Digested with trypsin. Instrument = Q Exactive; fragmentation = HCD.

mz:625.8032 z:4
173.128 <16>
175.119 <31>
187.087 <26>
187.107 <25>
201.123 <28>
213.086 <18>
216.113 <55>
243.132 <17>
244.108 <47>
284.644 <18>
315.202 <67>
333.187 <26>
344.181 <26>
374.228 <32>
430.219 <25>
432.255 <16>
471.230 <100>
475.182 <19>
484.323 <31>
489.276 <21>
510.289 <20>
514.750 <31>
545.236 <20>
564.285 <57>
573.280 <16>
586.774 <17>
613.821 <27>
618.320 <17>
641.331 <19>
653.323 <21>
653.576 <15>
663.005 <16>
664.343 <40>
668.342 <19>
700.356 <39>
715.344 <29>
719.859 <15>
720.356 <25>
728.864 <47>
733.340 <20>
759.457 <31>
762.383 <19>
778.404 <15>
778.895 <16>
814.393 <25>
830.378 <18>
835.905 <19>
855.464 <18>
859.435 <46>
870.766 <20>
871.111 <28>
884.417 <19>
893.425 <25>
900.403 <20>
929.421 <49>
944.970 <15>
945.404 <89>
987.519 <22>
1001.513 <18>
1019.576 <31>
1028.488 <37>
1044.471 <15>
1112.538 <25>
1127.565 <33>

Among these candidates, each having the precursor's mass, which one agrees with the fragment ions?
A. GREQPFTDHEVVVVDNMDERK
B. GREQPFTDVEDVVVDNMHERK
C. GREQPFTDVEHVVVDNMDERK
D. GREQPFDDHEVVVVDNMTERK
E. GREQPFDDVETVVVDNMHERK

Option: E; peptide: GREQPFDDVETVVVDNMHERK.

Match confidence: confident, 99%
Matched peaks:
| m/z | ion |
|---|---|
| 173.128 | internal-TV-CO |
| 201.123 | internal-TV |
| 284.644 | b5(2+) |
| 432.255 | y3 |
| 471.230 | b4 |
| 475.182 | internal-PFDD |
| 514.750 | y8(2+) |
| 564.285 | y9(2+) |
| 613.821 | y10(2+) |
| 664.343 | y11(2+) |
| 700.356 | y5 |
| 715.344 | b6 |
| 719.859 | y12-H2O(2+) |
| 720.356 | y12-NH3(2+) |
| 728.864 | y12(2+) |
| 733.340 | b19(3+) |
| 778.404 | y13(2+) |
| 814.393 | y6 |
| 830.378 | b7 |
| 835.905 | y14(2+) |
| 884.417 | y15-H2O(2+) |
| 893.425 | y15(2+) |
| 929.421 | y7 |
| 945.404 | b8 |
| 1028.488 | y8 |
| 1044.471 | b9 |
| 1127.565 | y9 |